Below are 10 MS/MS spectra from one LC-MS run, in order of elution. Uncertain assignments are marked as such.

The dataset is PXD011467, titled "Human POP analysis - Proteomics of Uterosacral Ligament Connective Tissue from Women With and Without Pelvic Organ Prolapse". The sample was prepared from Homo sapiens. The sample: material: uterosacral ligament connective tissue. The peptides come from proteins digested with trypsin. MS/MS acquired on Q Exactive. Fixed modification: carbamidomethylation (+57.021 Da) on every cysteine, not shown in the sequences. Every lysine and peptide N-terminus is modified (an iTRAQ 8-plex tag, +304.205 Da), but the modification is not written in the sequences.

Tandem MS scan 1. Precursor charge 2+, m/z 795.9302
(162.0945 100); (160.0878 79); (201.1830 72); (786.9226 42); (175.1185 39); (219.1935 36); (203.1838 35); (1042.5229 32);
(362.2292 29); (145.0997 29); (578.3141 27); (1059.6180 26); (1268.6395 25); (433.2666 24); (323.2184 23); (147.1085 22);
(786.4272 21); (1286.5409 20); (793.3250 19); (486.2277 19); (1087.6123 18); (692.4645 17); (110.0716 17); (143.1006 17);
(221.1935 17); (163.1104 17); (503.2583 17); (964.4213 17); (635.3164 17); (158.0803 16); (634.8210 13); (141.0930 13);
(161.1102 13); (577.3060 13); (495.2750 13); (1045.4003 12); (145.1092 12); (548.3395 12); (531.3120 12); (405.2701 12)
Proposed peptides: {"SRPAGGSAVPSSGR at M+1": 0.60}
Assignments:
| m/z | ion |
|---|---|
| 175.1185 | y1 |
| 503.2583 | y5 |
| 1042.5229 | y12 |
| 548.3395 | b2 |
| 1087.6123 | b9 |
| 486.2277 | y5-NH3 |
| 531.3120 | b2-NH3 |
| 1059.6180 | a9 |
| 786.4272 | precursor-H2O²⁺ |
| 786.9226 | precursor-NH3²⁺ |

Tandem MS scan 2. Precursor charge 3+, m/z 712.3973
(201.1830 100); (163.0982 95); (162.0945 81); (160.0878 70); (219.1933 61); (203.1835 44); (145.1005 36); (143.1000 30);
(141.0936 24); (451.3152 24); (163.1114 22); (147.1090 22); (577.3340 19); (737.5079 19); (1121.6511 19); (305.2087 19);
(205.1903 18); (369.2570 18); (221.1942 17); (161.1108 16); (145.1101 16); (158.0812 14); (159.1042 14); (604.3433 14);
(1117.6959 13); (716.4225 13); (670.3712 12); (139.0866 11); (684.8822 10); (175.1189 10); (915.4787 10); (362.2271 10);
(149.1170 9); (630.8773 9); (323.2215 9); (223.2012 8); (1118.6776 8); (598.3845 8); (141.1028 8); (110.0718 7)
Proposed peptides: {"KATEDEGSEQK at M+1": 0.55}
Assignments:
| m/z | ion |
|---|---|
| 451.3152 | y1 |
| 737.5079 | b1 |
| 369.2570 | b1²⁺ |
| 577.3340 | b5²⁺ |
| 670.3712 | b7²⁺ |
| 305.2087 | whole tag |

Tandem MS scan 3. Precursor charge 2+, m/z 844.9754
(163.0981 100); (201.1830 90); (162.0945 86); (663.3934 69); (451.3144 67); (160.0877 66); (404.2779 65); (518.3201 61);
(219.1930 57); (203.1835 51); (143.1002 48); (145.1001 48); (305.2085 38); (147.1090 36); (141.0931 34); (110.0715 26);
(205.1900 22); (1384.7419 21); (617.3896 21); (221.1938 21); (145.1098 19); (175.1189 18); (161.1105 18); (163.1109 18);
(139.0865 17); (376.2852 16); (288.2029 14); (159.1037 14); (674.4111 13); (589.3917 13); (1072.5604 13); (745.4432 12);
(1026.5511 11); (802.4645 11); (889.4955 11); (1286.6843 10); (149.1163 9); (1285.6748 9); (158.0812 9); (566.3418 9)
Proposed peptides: {"VNVGAGSHPN[+0.9840]K": 0.99}
Protein match: Filamin-A (FLNA, P21333)
Residues whose order the peaks leave open: none
Assignments:
| m/z | ion |
|---|---|
| 451.3144 | y1 |
| 566.3418 | y2 |
| 663.3934 | y3 |
| 1072.5604 | y8 |
| 1285.6748 | y10 |
| 404.2779 | b1 |
| 518.3201 | b2 |
| 617.3896 | b3 |
| 674.4111 | b4 |
| 745.4432 | b5 |
| 802.4645 | b6 |
| 889.4955 | b7 |
| 1026.5511 | b8 |
| 376.2852 | a1 |
| 589.3917 | a3 |
| 110.0715 | imm. H |
| 305.2085 | whole tag |
| 1286.6843 | y10 13C |

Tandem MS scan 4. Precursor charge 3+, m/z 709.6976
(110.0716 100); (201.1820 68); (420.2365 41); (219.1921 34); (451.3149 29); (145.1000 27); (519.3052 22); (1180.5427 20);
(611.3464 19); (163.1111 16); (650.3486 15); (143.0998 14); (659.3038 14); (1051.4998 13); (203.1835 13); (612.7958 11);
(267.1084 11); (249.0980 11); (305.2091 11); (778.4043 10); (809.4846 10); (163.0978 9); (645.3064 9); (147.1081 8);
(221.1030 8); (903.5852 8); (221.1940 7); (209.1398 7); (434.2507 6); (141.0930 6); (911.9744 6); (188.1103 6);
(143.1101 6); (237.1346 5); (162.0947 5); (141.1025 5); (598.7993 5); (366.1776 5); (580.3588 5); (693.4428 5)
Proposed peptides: {"DVMQGTDEHVVCK at M+1": 0.99}
Protein match: Immunoglobulin heavy constant mu (IGHM, P01871)
Residues whose order the peaks leave open: G5-D7
Assignments:
| m/z | ion |
|---|---|
| 451.3149 | y1 |
| 611.3464 | y2 |
| 809.4846 | y4 |
| 420.2365 | b1 |
| 519.3052 | b2 |
| 650.3486 | b3 |
| 778.4043 | b4 |
| 1051.4998 | b7 |
| 1180.5427 | b8 |
| 659.3038 | b9²⁺ |
| 209.1398 | internal-HV-CO |
| 237.1346 | internal-HV |
| 249.0980 | internal-EH-H2O |
| 267.1084 | internal-EH |
| 366.1776 | internal-EHV |
| 110.0716 | imm. H |
| 305.2091 | whole tag |

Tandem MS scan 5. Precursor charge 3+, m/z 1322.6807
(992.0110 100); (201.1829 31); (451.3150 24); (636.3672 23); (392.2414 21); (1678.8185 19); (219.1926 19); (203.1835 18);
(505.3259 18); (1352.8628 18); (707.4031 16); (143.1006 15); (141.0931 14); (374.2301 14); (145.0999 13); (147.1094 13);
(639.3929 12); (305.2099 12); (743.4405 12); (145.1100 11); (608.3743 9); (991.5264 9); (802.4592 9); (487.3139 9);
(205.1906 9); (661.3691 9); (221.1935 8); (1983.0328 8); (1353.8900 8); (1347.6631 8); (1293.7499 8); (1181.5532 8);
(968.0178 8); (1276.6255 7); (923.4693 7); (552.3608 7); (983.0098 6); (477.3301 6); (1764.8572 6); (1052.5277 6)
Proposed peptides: {"RALQAGQLENQAAPDDTQGSPDLGAVELRIEELR at M+1": 0.35, "RALQAGQLENQAAPDDTQ[+0.9840]GSPDLGAVELRIEELR": 0.25}
Assignments for the leading candidate:
| m/z | ion |
|---|---|
| 1347.6631 | y25²⁺ |
| 636.3672 | b9²⁺ |
| 1983.0328 | b16 |
| 992.0110 | b16²⁺ |
| 983.0098 | b16-H2O²⁺ |
| 305.2099 | whole tag |

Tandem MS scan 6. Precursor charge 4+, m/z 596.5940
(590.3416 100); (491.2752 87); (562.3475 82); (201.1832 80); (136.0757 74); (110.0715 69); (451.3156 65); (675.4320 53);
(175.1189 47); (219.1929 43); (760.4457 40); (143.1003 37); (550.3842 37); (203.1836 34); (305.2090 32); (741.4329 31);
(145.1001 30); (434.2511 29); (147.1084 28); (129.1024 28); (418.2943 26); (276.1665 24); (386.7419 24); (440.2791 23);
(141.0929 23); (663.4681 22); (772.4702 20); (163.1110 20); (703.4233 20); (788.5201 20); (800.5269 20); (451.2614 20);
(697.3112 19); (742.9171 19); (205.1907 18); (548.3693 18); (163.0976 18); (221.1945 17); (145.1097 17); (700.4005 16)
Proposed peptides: {"EGVIGVTEEQVHHIVK at M+1": 0.98}
Protein match: SUN domain-containing protein 2 (SUN2, Q9UH99)
Residues whose order the peaks leave open: V6-H12
Assignments:
| m/z | ion |
|---|---|
| 451.3156 | y1 |
| 550.3842 | y2 |
| 663.4681 | y3 |
| 800.5269 | y4 |
| 434.2511 | b1 |
| 491.2752 | b2 |
| 590.3416 | b3 |
| 703.4233 | b4 |
| 760.4457 | b5 |
| 562.3475 | a3 |
| 675.4320 | a4 |
| 110.0715 | imm. H |
| 305.2090 | whole tag |

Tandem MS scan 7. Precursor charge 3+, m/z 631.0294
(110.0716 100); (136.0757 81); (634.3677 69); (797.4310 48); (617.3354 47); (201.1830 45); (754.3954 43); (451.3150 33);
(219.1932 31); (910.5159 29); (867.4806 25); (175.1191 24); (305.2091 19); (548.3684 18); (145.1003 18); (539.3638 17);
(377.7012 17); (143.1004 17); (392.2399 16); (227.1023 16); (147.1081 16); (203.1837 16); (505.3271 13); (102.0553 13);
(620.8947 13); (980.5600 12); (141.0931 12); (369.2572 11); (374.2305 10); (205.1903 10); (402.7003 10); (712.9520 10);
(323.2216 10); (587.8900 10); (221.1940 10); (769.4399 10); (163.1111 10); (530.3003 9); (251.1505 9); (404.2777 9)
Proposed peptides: {"SLEYLLLHSNQLR at M+1": 0.99}
Protein match: Podocan (PODN, Q7Z5L7)
Residues whose order the peaks leave open: N10-L12
Assignments:
| m/z | ion |
|---|---|
| 175.1191 | y1 |
| 530.3003 | y4 |
| 617.3354 | y5 |
| 754.3954 | y6 |
| 377.7012 | y6²⁺ |
| 867.4806 | y7 |
| 980.5600 | y8 |
| 392.2399 | b1 |
| 505.3271 | b2 |
| 634.3677 | b3 |
| 797.4310 | b4 |
| 910.5159 | b5 |
| 769.4399 | a4 |
| 251.1505 | internal-LH |
| 102.0553 | imm. E |
| 110.0716 | imm. H |
| 136.0757 | imm. Y |
| 305.2091 | whole tag |

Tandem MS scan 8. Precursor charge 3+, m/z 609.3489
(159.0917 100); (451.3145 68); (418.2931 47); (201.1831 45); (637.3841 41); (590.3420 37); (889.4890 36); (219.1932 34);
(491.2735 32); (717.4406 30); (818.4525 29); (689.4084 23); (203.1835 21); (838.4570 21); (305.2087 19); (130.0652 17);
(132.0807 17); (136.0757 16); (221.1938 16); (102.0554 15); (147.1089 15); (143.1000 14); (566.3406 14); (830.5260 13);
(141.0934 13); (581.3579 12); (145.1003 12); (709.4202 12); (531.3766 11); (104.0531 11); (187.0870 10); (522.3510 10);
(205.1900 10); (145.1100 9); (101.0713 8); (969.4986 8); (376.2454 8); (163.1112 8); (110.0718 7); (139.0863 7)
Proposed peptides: {"ADVVEAWIADK at M+1": 0.99}
Protein match: Spectrin alpha chain, erythrocytic 1 (SPTA1, P02549)
Residues whose order the peaks leave open: W7-I8
Assignments:
| m/z | ion |
|---|---|
| 451.3145 | y1 |
| 566.3406 | y2 |
| 637.3841 | y3 |
| 376.2454 | b1 |
| 491.2735 | b2 |
| 590.3420 | b3 |
| 689.4084 | b4 |
| 818.4525 | b5 |
| 889.4890 | b6 |
| 102.0554 | imm. E |
| 159.0917 | imm. W |
| 305.2087 | whole tag |

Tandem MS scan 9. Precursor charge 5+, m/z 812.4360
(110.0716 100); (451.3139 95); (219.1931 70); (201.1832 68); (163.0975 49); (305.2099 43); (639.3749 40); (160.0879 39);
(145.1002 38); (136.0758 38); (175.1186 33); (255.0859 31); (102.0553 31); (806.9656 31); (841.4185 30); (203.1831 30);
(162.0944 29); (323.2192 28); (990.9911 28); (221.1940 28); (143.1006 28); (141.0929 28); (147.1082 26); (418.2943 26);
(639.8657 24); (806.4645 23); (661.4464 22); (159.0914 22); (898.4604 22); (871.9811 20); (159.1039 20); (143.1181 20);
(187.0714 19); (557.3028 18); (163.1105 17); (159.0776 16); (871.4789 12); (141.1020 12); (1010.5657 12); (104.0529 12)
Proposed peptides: {"ILTVEDHYYEGGIGEAVSSAVVGEPGITVTHLAVNR at M+1": 0.60}
Assignments:
| m/z | ion |
|---|---|
| 175.1186 | y1 |
| 1010.5657 | y9 |
| 639.3749 | y12²⁺ |
| 418.2943 | b1 |
| 841.4185 | b12²⁺ |
| 990.9911 | b15²⁺ |
| 102.0553 | imm. E |
| 110.0716 | imm. H |
| 136.0758 | imm. Y |
| 305.2099 | whole tag |

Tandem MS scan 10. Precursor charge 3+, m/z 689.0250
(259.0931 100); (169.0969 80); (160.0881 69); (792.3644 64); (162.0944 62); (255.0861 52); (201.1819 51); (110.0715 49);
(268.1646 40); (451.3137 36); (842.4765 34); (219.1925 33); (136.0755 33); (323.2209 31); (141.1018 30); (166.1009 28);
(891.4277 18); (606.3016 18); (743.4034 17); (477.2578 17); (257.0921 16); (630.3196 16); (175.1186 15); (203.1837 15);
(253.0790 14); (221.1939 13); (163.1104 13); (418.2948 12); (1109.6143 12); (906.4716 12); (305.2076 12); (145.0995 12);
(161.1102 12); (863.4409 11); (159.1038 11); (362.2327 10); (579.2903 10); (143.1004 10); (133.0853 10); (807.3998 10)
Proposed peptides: {"GDEEGVPAVVIDM[+15.9949]SGLR at M+1": 0.99}
Protein match: Plastin-2 (LCP1, P13796)
Residues whose order the peaks leave open: E4-G5, P7-V9, I11-D12, M13-L16
Assignments:
| m/z | ion |
|---|---|
| 175.1186 | y1 |
| 579.2903 | y5 |
| 807.3998 | y7 |
| 906.4716 | y8 |
| 362.2327 | b1 |
| 477.2578 | b2 |
| 606.3016 | b3 |
| 792.3644 | b5 |
| 891.4277 | b6 |
| 630.3196 | y6-CH4SO |
| 743.4034 | y7-CH4SO |
| 863.4409 | a6 |